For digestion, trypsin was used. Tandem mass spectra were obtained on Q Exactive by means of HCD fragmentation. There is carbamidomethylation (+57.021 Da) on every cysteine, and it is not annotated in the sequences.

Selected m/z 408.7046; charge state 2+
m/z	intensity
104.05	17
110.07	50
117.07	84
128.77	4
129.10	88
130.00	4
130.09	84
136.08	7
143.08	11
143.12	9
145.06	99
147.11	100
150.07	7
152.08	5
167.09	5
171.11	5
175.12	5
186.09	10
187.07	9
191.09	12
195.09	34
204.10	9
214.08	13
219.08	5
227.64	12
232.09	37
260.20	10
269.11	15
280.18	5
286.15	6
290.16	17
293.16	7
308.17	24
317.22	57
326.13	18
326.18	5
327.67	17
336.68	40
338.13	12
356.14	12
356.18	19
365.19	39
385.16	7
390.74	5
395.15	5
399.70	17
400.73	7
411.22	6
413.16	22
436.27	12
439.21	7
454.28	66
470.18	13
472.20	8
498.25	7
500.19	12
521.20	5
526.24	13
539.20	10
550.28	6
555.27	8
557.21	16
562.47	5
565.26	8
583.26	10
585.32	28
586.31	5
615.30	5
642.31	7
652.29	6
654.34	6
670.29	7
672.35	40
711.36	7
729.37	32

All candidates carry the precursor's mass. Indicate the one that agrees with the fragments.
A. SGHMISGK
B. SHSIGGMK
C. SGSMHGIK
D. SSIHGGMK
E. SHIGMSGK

C fits best. Compare the matched b and y ions: 9 for A, 4 for B, 16 for C, 4 for D and 5 for E.

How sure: 0.99
Marked peaks: 147.11 y1 | 145.06 b2 | 129.10 y1-H2O | 130.09 y1-NH3 | 117.07 a2 | 454.28 y4 | 317.22 y3 | 110.07 immonium H | 336.68 y6 2+ | 672.35 y6 | 365.19 y7 2+ | 232.09 b3 | 195.09 int. HG | 729.37 y7 | 585.32 y5 | 308.17 int. HGI | 413.16 int. GSMH | 356.18 y7-H2O 2+ | 326.13 int. MHG | 104.05 immonium M | 399.70 parent-H2O 2+ | 327.67 y6-H2O 2+ | 557.21 b6 | 269.11 int. MH | 214.08 b3-H2O | 227.64 y4 2+ | 356.14 int. SMH | 191.09 int. SM-CO | 500.19 b5 | 436.27 y4-H2O | 338.13 int. SMH-H2O | 539.20 b6-H2O | 260.20 y2 | 204.10 a3 | 472.20 a5 | 642.31 a7 | 670.29 b7 | 439.21 int. MHGI | 711.36 y7-H2O | 293.16 y5 2+ | 652.29 b7-H2O | 654.34 y6-H2O | 219.08 int. SM | 167.09 int. HG-CO